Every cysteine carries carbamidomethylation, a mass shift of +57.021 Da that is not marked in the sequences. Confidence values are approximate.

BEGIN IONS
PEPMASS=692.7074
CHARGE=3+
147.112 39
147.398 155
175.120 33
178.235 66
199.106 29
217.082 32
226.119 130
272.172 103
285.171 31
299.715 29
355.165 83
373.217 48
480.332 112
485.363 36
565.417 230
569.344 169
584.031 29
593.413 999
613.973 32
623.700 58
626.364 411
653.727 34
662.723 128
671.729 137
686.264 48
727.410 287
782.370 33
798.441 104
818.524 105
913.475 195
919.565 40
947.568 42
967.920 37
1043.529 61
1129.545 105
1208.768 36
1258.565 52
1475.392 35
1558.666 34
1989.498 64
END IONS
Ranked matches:
- RLPLLPQESEDATGPVTPR, almost certain, 99%
Mods: none | Monoisotopic mass: 2075.1011 Da | Precursor error: -0.4 ppm | Bond coverage: 12 of 18 | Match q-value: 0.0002 | From protein: Double-stranded RNA-specific editase Adar (LOC113496600, A0A7E5VTK2) | Location: 380-398
Fragment ions: [(593.41, "b5"), (626.36, "y6"), (727.41, "y7"), (565.42, "a5"), (913.48, "y9"), (569.34, "y5"), (226.12, "PQ internal"), (480.33, "b4"), (818.52, "b7"), (1129.55, "y11"), (798.44, "y8"), (272.17, "y2"), (355.17, "PQE internal"), (686.26, "PQESED internal"), (373.22, "y3"), (947.57, "b8"), (175.12, "y1"), (217.08, "ES internal"), (285.17, "y5^2"), (199.11, "TP internal")]

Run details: Organisms in this study: Spodoptera frugiperda and Trichoplusia ni. The proteins were cleaved with trypsin. Where isotope peaks gave a fragment's charge, it was converted to its singly charged m/z.